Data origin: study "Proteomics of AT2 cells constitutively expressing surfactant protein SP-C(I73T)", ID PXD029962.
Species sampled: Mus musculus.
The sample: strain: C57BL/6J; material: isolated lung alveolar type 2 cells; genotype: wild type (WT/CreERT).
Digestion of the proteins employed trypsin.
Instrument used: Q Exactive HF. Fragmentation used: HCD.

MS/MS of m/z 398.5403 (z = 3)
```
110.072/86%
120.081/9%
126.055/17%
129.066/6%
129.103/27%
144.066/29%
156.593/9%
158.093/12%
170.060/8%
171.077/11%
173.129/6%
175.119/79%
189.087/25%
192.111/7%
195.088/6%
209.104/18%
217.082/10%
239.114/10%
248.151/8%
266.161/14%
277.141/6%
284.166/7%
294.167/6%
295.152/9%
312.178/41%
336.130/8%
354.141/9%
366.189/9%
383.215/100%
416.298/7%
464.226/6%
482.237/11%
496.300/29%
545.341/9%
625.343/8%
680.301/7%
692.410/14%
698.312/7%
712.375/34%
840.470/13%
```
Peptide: DTHKSEIAHR
Estimated confidence: 0.99
Other possibilities: n/a
Chemical formula: C49H80N18O17; Observed mass: 1192.599 Da
Annotated peaks: 110.07: Imm-H | 156.59: y2++ | 158.09: y1-NH3 | 175.12: y1 | 189.09: a2 | 192.11: y3++ | 209.10: internal-AH | 217.08: b2 | 239.11: internal-TH | 266.16: internal-HK | 294.17: y2-H2O | 295.15: y2-NH3 | 312.18: y2 | 336.13: b3-H2O | 354.14: b3 | 366.19: y3-NH3 | 383.22: y3 | 464.23: b4-H2O | 482.24: b4 | 496.30: y4 | 625.34: y5 | 680.30: b6-H2O | 698.31: b6 | 712.38: y6 | 840.47: y7